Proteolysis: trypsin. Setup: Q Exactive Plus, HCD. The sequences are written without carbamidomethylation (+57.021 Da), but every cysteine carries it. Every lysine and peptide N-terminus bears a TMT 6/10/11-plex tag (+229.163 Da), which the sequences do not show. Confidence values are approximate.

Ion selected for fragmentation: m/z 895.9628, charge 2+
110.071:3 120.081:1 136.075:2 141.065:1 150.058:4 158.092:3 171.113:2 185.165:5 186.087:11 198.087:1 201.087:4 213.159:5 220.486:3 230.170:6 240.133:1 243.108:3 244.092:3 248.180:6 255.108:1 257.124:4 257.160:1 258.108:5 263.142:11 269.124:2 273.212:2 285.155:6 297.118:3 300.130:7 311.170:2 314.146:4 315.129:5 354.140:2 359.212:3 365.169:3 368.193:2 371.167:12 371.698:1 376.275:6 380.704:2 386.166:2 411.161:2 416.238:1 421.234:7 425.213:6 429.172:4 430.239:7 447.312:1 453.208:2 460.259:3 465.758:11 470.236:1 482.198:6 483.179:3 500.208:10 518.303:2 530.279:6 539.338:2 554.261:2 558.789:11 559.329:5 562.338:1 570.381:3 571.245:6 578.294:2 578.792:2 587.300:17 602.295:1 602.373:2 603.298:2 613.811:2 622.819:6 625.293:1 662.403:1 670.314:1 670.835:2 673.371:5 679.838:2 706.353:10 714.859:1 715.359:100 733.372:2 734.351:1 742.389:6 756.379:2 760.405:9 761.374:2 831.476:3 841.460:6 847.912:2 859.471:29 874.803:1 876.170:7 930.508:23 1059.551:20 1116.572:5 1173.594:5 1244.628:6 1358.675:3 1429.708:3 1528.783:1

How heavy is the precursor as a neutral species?
The expression (m/z − 1.00728) × 2 evaluates to 1789.911 Da.

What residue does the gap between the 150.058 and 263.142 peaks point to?
Gap 113.084: leucine or isoleucine (L/I), residue mass 113.084.

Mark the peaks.
150.06 y1 +M, 263.14 y2 +L, 359.21 b1 +E, 460.26 b2 +T, 559.33 b3 +V, 673.37 b4 +N, 760.41 b5 +S, 859.47 b6 +V, 930.51 b7 +A, 1059.55 b8 +E, 1116.57 b9 +G, 1173.59 b10 +G, 1244.63 b11 +A, 1358.68 b12 +N, 1429.71 b13 +A, 1528.78 b14 +V, 742.39 b5-H2O, 841.46 b6-H2O, 831.48 a6, 158.09 int AN-CO, 171.11 int VA, 185.17 int VL-CO, 186.09 int AN, 201.09 int AE, 213.16 int VL, 243.11 int GAN, 244.09 int EGG, 257.12 int ANA, 258.11 int AEG, 285.16 int NAV, 300.13 int GGAN, 314.15 int GANA, 315.13 int AEGG, 230.17 cleaved tag

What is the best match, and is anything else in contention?
ETVNSVAEGGANAVLM
Assignment confidence: 99%
Alternatives: n/a

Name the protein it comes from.
2-amino-3,7-dideoxy-D-threo-hept-6-ulosonate synthase (DQK91_05050, A0A6P1ZKA1), residues 42 to 57.

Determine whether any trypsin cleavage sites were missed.
No missed sites.

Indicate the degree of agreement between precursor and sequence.
The calculated m/z is 895.9614, so the error is +1.5 ppm.